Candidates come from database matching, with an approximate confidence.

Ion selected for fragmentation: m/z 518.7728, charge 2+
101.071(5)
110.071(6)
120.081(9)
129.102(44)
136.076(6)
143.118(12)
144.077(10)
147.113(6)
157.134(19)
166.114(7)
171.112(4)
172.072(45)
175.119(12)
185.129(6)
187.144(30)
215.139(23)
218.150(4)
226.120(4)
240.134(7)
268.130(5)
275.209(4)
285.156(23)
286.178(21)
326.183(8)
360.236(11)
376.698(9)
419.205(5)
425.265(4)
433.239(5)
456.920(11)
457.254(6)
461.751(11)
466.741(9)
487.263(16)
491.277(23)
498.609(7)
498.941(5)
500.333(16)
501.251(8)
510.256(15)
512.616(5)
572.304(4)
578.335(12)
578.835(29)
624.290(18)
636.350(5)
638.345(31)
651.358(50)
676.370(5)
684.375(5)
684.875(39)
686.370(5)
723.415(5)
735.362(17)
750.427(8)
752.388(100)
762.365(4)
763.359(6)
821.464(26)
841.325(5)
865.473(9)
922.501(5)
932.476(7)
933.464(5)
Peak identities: y1 at 147.113, y3 at 360.236, y4 at 491.277, y5 at 638.345, y6 at 752.388, y6 2+ at 376.698, y7 at 865.473, y7 2+ at 433.239, y8 at 922.501, y8 2+ at 461.751, b2 at 172.072, b3 at 285.156, y1-H2O at 129.102, y6-NH3 at 735.362, b3-NH3 at 268.130, a2 at 144.077, prec-NH3 2+ at 510.256, immonium F at 120.081
Plausible peptides:
1) NGINFMGRK (0.99)
Formula: C44H73N15O12S
Precursor mass error: +2.6 ppm
Share of listed intensity explained: 43%
Source protein: 3-dehydroquinate synthase (Amuc_0671, B2UPX3)
Residues: 155-163
Observed mass: 1035.531 Da
Order not fixed by the main ion series: G7-R8
Probably mixed in: TLAVPEHLR, 2+, precursor 518.30. Ions: y1 at 175.119, b2 at 215.139, b3 at 286.178, y3 at 425.265, y5 at 651.358, y6 at 750.427, y7 at 821.464

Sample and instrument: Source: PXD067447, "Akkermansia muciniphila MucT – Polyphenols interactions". The sample was taken from Akkermansia muciniphila ATCC BAA-835. Sample details: strain: MucT (ATCC BAA-835); material: cells; medium: basal medium; treatment: vehicle control; time: 21 h. Proteins were cut into peptides with trypsin. The measurements used Orbitrap Exploris 480 as the mass spectrometer and HCD for fragmentation.